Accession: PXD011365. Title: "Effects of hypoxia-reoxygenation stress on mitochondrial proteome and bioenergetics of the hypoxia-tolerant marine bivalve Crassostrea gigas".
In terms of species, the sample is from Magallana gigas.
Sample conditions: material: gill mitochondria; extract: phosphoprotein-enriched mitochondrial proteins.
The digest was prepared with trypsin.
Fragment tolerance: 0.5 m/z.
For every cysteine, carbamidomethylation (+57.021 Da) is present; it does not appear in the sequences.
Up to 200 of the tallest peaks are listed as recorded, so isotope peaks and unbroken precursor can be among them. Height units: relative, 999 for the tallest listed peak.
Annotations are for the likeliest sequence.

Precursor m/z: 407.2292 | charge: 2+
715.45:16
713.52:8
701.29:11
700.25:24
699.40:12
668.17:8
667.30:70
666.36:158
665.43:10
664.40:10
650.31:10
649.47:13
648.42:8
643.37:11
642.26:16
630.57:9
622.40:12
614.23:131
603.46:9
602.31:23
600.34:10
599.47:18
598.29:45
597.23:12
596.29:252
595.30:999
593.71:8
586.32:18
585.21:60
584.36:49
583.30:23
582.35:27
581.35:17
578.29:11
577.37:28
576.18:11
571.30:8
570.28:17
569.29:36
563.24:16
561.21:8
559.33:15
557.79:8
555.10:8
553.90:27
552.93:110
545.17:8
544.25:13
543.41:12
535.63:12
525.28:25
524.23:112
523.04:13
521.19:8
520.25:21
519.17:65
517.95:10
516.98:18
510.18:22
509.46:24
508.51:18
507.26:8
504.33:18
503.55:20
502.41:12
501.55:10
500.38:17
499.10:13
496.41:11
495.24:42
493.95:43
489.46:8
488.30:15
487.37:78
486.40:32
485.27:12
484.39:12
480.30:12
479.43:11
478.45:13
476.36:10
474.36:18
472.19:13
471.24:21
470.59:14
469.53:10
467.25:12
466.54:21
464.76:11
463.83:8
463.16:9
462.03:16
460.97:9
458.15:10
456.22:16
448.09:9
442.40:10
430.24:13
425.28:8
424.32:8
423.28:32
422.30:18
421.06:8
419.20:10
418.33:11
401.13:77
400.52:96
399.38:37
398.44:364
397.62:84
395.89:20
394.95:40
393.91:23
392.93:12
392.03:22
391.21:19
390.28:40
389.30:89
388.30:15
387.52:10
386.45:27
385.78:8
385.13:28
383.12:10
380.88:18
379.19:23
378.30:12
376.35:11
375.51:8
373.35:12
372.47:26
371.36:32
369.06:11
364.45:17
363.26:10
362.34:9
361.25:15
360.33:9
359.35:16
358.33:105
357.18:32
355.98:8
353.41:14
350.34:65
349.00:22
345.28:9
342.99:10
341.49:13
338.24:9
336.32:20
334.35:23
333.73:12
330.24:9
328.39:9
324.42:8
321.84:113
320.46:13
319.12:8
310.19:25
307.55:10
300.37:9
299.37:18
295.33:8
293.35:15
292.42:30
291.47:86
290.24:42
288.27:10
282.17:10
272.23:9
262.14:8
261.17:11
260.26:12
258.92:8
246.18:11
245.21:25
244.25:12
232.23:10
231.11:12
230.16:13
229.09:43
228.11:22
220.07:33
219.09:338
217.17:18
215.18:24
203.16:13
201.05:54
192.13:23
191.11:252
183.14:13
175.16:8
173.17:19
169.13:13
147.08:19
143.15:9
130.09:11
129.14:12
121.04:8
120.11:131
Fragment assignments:
* 191.11 = a2
* 201.05 = b2-H2O
* 219.09 = b2
* 310.19 = y2
* 398.44 = precursor-H2O^2
* 423.28 = y3
* 424.32 = y3 13C
* 524.23 = y4
* 525.28 = y4 13C
* 577.37 = y5-H2O
* 578.29 = y5-H2O 13C
* 595.30 = y5
* 596.29 = y5 13C
* 666.36 = y6
Leading candidate: FAATLYK
Reliability: very strong, 99%
Intensity explained: 40% | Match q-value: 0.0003 | Measured neutral mass: 812.444 Da | Residues the ladder does not order: Y6-K7